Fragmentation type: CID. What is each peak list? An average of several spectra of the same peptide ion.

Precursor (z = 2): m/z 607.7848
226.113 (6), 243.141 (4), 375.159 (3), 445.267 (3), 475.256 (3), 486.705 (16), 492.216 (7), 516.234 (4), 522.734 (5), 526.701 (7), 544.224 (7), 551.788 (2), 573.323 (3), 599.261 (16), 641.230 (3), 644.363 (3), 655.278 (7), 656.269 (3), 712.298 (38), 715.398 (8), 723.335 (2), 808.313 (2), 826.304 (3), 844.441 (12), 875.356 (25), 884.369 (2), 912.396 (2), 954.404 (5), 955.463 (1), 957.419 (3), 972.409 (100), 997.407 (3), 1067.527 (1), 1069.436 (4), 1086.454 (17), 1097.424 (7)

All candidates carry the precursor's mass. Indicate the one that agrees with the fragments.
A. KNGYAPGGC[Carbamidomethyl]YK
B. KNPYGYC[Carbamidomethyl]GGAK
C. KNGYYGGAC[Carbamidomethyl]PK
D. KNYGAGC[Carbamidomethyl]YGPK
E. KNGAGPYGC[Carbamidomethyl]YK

Option B, KNPYGYC[Carbamidomethyl]GGAK.

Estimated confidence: 99%
Ions assigned:
mz,ion
492.22,y5+
655.28,y6+ +Y
712.30,y7+ +G
875.36,y8+ +Y
972.41,y9+ +P
486.71,y9++
1086.45,y10+ +N
243.14,b2+ +KN
723.34,b6+
997.41,b9+ +C[Carbamidomethyl]GG
1069.44,y10-NH3+
226.11,b2-NH3+
599.26,p-NH3++
375.16,internal NPY
641.23,internal PYGYC[Carbamidomethyl]